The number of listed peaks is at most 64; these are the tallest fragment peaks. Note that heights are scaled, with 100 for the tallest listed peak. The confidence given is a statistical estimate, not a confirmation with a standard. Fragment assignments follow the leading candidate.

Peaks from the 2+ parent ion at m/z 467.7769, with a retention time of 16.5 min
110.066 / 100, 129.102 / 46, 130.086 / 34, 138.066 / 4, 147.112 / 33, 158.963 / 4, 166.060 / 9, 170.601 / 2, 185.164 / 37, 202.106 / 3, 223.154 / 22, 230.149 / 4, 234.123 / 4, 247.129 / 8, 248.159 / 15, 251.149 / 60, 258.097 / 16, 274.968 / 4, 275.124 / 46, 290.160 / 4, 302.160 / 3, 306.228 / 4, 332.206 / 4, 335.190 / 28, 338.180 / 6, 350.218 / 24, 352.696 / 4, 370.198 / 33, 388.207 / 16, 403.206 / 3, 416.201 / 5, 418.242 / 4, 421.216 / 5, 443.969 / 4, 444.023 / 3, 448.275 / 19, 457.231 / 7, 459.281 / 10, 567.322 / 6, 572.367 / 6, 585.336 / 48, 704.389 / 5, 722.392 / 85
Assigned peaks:
147.112: y1
248.159: y2
335.190: y3
448.275: y4
585.336: y5
722.392: y6
418.242: y7(2+)
350.218: b3
129.102: y1-H2O
130.086: y1-NH3
230.149: y2-H2O
567.322: y5-H2O
352.696: y6-H2O(2+)
332.206: b3-H2O
185.164: a2
223.154: internal-LH-CO
247.129: internal-HH-CO
251.149: internal-LH
275.124: internal-HH
338.180: internal-HLS
388.207: internal-LHH
Candidates, best first:
1) VLHHLSTK (confidence 0.99)
Bonds covered: 7 of 7
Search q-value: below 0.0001
Protein match: Cytoplasmic filament protein A (HMPREF9195_01618, A0AA87TEN0)
Position in protein: 49-56

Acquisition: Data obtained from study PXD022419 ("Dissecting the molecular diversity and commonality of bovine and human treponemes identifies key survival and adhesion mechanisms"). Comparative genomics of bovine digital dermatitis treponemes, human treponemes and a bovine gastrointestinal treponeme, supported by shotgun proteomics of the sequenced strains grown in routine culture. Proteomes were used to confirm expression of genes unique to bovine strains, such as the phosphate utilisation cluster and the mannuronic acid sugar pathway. Conditions of this sample: material: cell pellet. Proteolysis was carried out with trypsin. Measurements were performed with Q Exactive as the instrument.